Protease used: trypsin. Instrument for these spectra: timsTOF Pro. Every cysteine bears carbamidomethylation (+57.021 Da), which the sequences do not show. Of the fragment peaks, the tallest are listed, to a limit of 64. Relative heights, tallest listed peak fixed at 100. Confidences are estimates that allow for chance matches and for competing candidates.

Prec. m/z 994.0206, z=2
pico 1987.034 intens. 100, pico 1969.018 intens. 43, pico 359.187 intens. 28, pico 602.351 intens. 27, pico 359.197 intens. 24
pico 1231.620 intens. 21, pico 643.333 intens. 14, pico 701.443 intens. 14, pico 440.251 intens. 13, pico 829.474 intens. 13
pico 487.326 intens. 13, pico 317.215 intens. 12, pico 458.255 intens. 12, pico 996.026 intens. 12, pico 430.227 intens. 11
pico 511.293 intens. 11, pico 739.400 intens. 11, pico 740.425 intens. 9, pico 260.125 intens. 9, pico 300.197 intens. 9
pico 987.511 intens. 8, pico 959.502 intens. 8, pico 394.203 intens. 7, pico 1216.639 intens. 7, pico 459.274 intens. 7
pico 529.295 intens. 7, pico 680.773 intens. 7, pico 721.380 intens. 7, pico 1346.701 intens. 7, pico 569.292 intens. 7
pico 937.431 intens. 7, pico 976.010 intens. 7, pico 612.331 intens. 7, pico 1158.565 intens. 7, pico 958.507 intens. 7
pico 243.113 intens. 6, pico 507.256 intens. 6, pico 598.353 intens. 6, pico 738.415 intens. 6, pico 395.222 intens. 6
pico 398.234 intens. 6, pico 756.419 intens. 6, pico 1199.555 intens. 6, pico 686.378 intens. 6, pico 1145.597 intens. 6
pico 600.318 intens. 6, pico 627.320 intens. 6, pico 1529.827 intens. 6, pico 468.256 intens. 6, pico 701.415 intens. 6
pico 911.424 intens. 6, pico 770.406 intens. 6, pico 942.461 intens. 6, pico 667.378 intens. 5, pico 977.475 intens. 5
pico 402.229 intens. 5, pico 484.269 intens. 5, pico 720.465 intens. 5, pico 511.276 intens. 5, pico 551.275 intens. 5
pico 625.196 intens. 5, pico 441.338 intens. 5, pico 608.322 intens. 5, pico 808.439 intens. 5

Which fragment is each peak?
317.215 is y3 +VAK, 487.326 is y5 +GL, 602.351 is y6 +D, 701.415 is y7 +V, 829.474 is y8 +Q, 958.507 is y9 +E, 1231.620 is y12 +SDA, 260.125 is b3 +AST, 359.197 is b4 +V, 458.255 is b5 +V, 529.295 is b6 +A, 643.333 is b7 +N, 756.419 is b8 +L, 1158.565 is b12, 300.197 is y3-17, 440.251 is b5-18, 511.293 is b6-18, 738.415 is b8-18, 739.400 is b8-17, 1987.034 is prec

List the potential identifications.
ASTVVANLSDAEQVDGLVAK - high, 99%